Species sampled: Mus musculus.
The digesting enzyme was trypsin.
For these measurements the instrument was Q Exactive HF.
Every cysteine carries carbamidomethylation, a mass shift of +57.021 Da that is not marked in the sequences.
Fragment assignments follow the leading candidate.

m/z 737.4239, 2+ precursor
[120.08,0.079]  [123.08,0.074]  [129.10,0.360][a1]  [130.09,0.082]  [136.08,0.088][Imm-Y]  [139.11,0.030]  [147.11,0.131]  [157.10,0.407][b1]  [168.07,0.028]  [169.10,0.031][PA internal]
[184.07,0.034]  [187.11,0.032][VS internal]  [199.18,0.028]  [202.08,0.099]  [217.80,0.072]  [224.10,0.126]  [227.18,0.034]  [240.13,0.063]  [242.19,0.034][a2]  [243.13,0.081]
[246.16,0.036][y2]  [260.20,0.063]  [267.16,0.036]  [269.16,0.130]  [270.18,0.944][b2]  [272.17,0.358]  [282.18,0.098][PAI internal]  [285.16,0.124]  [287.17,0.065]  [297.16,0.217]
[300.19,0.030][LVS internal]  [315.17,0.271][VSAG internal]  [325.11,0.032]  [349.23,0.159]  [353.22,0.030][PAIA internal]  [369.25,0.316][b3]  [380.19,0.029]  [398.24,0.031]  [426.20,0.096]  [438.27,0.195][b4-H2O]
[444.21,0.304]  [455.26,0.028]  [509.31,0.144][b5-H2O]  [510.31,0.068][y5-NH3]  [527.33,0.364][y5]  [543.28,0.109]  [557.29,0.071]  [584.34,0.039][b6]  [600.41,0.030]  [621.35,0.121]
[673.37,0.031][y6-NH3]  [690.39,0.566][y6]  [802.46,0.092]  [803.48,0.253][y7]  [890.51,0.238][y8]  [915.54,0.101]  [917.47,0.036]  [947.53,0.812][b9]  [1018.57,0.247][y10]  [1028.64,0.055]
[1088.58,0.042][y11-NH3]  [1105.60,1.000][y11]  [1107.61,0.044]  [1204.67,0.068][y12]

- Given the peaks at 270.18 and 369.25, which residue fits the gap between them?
  gap=99.07; residue=valine (V); residue mass=99.07

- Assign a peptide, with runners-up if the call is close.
  1. (+43.01)-LLVSAGSLYPAIAR, 90%